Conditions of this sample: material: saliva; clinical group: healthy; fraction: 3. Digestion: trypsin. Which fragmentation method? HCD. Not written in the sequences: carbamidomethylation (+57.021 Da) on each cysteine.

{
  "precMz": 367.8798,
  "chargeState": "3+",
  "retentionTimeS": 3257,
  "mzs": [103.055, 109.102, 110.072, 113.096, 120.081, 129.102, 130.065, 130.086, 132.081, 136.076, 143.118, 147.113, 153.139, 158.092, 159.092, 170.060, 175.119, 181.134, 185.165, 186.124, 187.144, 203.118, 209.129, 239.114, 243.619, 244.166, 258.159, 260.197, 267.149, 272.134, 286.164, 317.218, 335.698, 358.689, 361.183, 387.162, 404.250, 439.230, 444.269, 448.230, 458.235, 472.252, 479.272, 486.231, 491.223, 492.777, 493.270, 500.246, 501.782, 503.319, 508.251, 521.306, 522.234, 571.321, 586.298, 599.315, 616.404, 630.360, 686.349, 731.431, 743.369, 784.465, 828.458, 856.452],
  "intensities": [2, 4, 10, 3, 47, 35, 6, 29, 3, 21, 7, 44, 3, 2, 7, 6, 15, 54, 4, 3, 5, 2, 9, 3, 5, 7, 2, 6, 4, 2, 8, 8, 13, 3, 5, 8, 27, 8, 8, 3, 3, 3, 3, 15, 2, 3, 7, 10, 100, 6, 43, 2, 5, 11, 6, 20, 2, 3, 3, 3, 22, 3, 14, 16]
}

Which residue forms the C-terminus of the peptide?
K, that is, lysine.

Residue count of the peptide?
10 residues.

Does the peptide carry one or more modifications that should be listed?
Yes, the peptide has deamidation on N2.

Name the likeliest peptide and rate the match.
VN[+0.9840]RDIVSGLK
Reliability: 0.99
Could also be: none

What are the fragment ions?
y_1-18 = 129.10 | y_1-17 = 130.09 | y_1 = 147.11 | b_4^2 = 243.62 | y_2 = 260.20 | y_3 = 317.22 | int(N[+0.9840]RD) = 387.16 | y_4 = 404.25 | y_8^2 = 444.27 | a_4 = 458.24 | b_4 = 486.23 | y_9-18^2 = 492.78 | y_9-17^2 = 493.27 | int(N[+0.9840]RDI) = 500.25 | y_9^2 = 501.78 | y_5 = 503.32 | a_5 = 571.32 | b_5 = 599.32 | y_6 = 616.40 | y_7 = 731.43

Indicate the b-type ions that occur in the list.
b4 and b5.

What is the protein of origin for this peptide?
Rho GDP-dissociation inhibitor 2 (ARHGDIB, P52566), residues 115 to 124.

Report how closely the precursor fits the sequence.
Using the theoretical m/z of 367.8803, one obtains an error of -1.3 ppm.